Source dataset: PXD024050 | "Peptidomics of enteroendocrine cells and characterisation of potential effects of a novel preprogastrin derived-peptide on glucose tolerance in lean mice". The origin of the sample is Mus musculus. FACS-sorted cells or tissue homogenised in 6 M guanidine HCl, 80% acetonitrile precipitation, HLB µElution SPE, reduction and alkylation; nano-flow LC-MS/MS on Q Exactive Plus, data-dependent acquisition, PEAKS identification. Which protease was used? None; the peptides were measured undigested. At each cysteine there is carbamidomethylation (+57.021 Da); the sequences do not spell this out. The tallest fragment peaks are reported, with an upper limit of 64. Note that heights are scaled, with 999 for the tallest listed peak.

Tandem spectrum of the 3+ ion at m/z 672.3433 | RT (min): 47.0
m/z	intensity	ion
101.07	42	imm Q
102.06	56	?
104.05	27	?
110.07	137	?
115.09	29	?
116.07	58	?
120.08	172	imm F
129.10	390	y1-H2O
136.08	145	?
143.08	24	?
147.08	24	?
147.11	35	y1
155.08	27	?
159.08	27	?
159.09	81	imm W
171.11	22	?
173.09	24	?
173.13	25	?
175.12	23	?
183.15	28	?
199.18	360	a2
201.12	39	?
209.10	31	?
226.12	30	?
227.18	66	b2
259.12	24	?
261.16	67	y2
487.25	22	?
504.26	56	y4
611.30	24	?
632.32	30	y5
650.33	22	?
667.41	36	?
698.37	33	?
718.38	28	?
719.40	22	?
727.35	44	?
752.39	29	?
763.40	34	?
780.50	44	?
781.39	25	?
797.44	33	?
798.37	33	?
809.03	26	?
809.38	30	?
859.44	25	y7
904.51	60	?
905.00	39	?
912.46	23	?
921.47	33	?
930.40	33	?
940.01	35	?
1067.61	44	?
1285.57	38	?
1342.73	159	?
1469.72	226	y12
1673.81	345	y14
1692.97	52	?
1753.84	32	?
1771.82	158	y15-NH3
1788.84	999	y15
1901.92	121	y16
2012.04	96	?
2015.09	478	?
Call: LIDGFPRNQDNLQGWNK
Chance of being right: 99%
PTMs: none | Chemical formula: C89H135N27O27 | Precursor error: +3.0 ppm | Share of listed intensity explained: 57% | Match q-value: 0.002 | Species: Mus musculus | Order taken from the database: G4-F5, P6-D10, N11-L12, G14-W15